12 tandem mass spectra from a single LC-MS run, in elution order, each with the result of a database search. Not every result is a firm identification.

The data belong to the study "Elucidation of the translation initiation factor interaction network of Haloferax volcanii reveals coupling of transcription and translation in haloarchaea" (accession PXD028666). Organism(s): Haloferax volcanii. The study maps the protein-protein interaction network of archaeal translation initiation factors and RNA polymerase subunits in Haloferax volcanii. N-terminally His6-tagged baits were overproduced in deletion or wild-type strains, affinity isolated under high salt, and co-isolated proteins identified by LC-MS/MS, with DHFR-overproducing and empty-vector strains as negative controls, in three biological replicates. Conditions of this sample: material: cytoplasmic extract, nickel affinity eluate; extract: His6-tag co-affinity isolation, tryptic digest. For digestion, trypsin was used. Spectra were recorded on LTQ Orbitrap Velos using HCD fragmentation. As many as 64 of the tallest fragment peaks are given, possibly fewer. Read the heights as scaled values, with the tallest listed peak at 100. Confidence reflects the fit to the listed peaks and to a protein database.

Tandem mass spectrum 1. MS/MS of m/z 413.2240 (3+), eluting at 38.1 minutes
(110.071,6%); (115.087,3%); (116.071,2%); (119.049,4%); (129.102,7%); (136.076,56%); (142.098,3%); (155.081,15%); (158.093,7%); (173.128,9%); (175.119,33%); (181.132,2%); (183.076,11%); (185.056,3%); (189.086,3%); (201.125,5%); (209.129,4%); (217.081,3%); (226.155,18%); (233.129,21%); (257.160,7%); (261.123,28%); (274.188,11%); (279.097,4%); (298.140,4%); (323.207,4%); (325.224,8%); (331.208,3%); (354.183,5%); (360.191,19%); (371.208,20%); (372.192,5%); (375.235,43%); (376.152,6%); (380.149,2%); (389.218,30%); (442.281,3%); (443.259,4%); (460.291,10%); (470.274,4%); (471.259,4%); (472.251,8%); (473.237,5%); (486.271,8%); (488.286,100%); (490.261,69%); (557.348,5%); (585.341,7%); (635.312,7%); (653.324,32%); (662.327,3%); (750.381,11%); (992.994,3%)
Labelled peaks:
y(1) +R	175.119
y(2) +V	274.188
y(3) +T	375.235
y(4) +D	490.261
y(5) +Y	653.324
y(6) +P	750.381
b(2) +KP	226.155
b(3) +Y	389.218
b(4) +V	488.286
b(5) +P	585.341
y(1)-NH3	158.093
y(2)-NH3	257.160
y(4)-H2O	472.251
y(4)-NH3	473.237
y(5)-H2O	635.312
b(2)-NH3	209.129
b(3)-H2O	371.208
b(3)-NH3	372.192
b(4)-H2O	470.274
b(4)-NH3	471.259
a(4)	460.291
a(5)	557.348
int(TV-CO)	173.128
int(DT-CO)	189.086
int(TV)	201.125
int(DT)	217.081
int(PY-CO)	233.129
int(PY)	261.123
int(YD)	279.097
int(PYV)	360.191
int(PYD)	376.152
immonium Y	136.076
Possible sequences:
- KPYVPYDTVR, probability 99%
Explained intensity: 85%

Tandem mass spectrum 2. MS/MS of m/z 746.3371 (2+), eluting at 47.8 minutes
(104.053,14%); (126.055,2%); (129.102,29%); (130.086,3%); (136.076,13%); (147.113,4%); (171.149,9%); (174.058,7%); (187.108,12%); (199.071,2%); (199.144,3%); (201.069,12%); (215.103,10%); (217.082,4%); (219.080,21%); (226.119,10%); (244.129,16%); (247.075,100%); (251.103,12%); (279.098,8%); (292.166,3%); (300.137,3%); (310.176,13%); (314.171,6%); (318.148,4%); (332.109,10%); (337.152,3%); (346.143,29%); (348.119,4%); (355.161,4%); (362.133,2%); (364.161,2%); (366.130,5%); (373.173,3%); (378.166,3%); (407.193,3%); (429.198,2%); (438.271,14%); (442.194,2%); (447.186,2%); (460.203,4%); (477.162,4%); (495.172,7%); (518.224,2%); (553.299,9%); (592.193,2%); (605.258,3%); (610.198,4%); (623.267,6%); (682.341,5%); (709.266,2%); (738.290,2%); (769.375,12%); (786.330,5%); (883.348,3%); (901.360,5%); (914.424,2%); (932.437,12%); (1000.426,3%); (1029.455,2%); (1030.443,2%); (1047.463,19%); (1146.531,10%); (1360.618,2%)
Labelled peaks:
y(1) +K	147.113
y(2) +Y	310.176
y(3) +K	438.271
y(4) +D	553.299
y(5) +E	682.341
y(6) +S	769.375
y(7) +Y	932.437
y(8) +D	1047.463
y(9) +V	1146.531
y(11) +DV	1360.618
b(2) +MD	247.075
b(3) +V	346.143
y(1)-H2O	129.102
y(1)-NH3	130.086
y(2)-H2O	292.166
y(7)-H2O	914.424
y(8)-H2O	1029.455
y(8)-NH3	1030.443
a(2)	219.080
a(3)	318.148
int(VV-CO)	171.149
int(DV-CO)	187.108
int(SE-H2O)	199.071
int(VV)	199.144
int(DV)	215.103
int(SE)	217.082
int(DK)	244.129
int(YS)	251.103
int(DY)	279.098
int(DVV)	314.171
int(SED)	332.109
int(DYS-H2O)	348.119
int(EDK-H2O)	355.161
int(DYS)	366.130
int(EDK)	373.173
int(VDY)	378.166
int(DKY)	407.193
int(DVVD)	429.198
int(SEDK)	460.203
int(DYSE)	495.172
immonium M	104.053
immonium Y	136.076
Possible sequences:
- MDVVDYSEDKYK, probability 99%
Explained intensity: 84%

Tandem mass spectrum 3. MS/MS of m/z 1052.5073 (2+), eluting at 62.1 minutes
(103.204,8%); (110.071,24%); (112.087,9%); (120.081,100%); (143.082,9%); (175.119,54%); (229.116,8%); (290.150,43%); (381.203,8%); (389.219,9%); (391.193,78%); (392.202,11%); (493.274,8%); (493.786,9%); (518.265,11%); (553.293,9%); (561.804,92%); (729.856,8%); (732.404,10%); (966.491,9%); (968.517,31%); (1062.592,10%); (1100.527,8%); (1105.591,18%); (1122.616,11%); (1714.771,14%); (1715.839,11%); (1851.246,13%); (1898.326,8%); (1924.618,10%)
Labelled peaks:
y(1) +R	175.119
y(3) +SE	391.193
y(9)++	561.804
b(2) +AA	143.082
b(3) +F	290.150
b(4) +V	389.219
b(5) +E	518.265
y(8)-NH3	968.517
y(9)-NH3++	553.293
int(VE)	229.116
immonium H	110.071
immonium R-NH3	112.087
immonium F	120.081
Possible sequences:
- AAFVEEYGDHPIRLDSER, probability 90%
Explained intensity: 73%

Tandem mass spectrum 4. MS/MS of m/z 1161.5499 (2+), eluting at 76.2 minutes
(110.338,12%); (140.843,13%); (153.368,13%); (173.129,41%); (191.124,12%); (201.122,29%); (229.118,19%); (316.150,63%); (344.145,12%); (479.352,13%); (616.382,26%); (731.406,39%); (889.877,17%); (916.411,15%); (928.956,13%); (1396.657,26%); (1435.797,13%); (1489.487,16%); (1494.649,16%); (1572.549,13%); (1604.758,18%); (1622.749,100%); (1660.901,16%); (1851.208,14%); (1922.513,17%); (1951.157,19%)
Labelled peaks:
y(5)	616.382
y(6) +D	731.406
y(12)	1396.657
y(14) +PE	1622.749
b(2) +TV	201.122
b(3) +D	316.150
y(14)-H2O	1604.758
a(2)	173.129
int(DL)	229.118
int(DLD)	344.145
Possible sequences:
- TVDLDGVPEGYQAMDDREAIK, probability 90%
Explained intensity: 61%

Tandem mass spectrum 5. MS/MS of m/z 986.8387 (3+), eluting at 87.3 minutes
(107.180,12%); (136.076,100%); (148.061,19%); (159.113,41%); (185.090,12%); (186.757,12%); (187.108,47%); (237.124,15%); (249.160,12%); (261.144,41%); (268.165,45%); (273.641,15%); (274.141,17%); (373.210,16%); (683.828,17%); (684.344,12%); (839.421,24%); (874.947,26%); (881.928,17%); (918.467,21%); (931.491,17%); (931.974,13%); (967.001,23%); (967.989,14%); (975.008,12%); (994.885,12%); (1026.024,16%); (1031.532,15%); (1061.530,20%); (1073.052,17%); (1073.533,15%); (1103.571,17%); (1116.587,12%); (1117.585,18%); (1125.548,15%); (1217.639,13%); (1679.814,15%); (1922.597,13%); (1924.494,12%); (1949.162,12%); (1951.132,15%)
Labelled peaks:
y(1) +E	148.061
y(2) +L	261.144
b(2) +VS	187.108
b(4) +VS	373.210
b(21)++	1117.585
b(23)++ +AE	1217.639
b(3)-H2O	268.165
a(2)	159.113
int(SVS)	274.141
immonium Y	136.076
Possible sequences:
- VSVSPLTAPHTTHRHEALDALAETYLE, probability 60%

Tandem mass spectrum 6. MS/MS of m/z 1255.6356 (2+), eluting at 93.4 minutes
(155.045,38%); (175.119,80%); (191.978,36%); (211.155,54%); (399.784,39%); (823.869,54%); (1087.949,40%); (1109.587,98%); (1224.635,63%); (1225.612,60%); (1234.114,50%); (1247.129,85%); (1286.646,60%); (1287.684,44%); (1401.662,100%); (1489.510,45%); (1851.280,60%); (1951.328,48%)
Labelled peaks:
y(1) +R	175.119
y(11)	1286.646
y(12) +D	1401.662
b(11)	1109.587
b(12) +D	1224.635
precursor-NH3++	1247.129
Possible sequences:
- RVAPAVETVADDETHGSTWISLR, probability 60%

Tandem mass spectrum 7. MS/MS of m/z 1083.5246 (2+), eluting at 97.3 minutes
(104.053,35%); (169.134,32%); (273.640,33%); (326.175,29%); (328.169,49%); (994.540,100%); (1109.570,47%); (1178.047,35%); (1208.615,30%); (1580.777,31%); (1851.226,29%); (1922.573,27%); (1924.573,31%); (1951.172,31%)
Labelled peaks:
y(10)	994.540
y(11) +D	1109.570
y(12) +V	1208.615
y(16)	1580.777
b(3) +MPV	328.169
immonium M	104.053
Possible sequences:
- MPVEEGDTVVDLGTGSGYALR, probability 90%
Explained intensity: 54%

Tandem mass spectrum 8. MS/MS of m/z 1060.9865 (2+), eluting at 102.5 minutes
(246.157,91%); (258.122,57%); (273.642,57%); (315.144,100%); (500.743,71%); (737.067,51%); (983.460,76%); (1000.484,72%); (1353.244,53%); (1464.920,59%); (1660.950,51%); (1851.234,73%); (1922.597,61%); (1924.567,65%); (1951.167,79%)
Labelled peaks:
y(2) +AR	246.157
y(9)	1000.484
b(2) +WA	258.122
b(3) +G	315.144
y(9)-NH3	983.460
Possible sequences:
- WAGVSGYVEGDPADAERDAR, probability 60%

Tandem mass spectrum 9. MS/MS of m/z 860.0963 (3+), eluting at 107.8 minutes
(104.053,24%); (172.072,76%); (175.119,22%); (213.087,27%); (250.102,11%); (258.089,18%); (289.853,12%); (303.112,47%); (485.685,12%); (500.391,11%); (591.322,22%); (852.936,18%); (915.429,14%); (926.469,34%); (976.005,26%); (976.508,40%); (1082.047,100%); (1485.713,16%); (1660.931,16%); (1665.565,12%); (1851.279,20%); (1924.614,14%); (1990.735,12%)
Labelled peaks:
y(1) +R	175.119
y(5)	591.322
y(16)++	852.936
y(17)++ +F	926.469
y(18)++ +V	976.005
y(20)++ +PD	1082.047
b(2) +GN	172.072
b(3) +M	303.112
int(PD)	213.087
immonium M	104.053
y(18)++ isotope	976.508
Possible sequences:
- GNMLPDVFTSQLRDEGAGVPVGYR, probability 90%
Explained intensity: 72%

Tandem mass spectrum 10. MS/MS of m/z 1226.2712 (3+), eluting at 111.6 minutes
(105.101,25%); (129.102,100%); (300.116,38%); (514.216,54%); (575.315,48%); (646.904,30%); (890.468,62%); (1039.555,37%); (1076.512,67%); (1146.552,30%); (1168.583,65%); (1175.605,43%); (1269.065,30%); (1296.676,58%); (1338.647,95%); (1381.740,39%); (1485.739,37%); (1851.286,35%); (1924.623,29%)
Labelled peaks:
y(5)	575.315
y(8) +VTD	890.468
y(10) +AD	1076.512
y(11) +V	1175.605
y(12) +Y	1338.647
b(9)	1039.555
b(10) +E	1168.583
b(11) +K	1296.676
b(27)-NH3++	1485.739
int(PDS)	300.116
int(PDSVD)	514.216
Possible sequences:
- LLDREPLSDEKIPDSVDSTEVYVADVTDETAVR, probability 90%
Explained intensity: 65%

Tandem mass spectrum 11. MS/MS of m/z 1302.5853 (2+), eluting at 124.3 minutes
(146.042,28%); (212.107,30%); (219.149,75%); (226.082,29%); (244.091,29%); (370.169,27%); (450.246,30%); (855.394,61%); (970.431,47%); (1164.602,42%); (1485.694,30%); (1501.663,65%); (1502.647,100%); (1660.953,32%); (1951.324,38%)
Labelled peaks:
y(3) +FQR	450.246
y(6) +FEE	855.394
y(7) +D	970.431
y(12)	1501.663
a(2)	219.149
int(EN-H2O)	226.082
int(EN)	244.091
Possible sequences:
- VFENLPNTGMPTAFDDFEEFQR, probability 60%

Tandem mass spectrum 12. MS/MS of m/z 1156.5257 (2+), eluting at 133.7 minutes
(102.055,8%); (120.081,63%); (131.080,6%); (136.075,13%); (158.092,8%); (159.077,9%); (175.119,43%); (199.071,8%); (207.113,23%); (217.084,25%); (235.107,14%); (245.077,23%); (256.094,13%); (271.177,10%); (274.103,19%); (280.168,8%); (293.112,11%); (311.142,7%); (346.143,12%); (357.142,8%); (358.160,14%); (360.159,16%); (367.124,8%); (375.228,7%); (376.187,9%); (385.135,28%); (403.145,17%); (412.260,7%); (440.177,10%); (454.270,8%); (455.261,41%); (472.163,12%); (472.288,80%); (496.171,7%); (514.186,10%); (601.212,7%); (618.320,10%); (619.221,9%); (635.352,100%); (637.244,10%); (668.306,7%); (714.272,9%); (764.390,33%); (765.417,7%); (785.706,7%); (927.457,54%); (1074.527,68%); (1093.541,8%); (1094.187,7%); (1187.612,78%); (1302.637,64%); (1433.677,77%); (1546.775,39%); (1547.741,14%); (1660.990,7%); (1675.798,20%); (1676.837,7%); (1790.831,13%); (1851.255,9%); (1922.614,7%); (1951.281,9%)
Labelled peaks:
y(1) +R	175.119
y(4) +PSL	472.288
y(5) +Y	635.352
y(6) +E	764.390
y(7) +Y	927.457
y(8) +F	1074.527
y(9) +L	1187.612
y(10) +D	1302.637
y(11) +M	1433.677
y(13) +EL	1675.798
y(14) +D	1790.831
b(2) +FS	235.107
b(6)	637.244
y(1)-NH3	158.092
y(2)-NH3	271.177
y(4)-NH3	455.261
y(5)-NH3	618.320
b(3)-H2O	346.143
a(2)	207.113
int(GT-CO)	131.080
int(GT)	159.077
int(DE)	245.077
int(SEG-H2O)	256.094
int(SEG)	274.103
int(YE)	293.112
int(FY)	311.142
int(DEL)	358.160
int(LMD)	360.159
int(DLF)	376.187
int(EGTD)	403.145
immonium E	102.055
immonium F	120.081
immonium Y	136.075
Possible sequences:
- FSEGTDELMDLFYEYPSLR, probability 99%
Explained intensity: 77%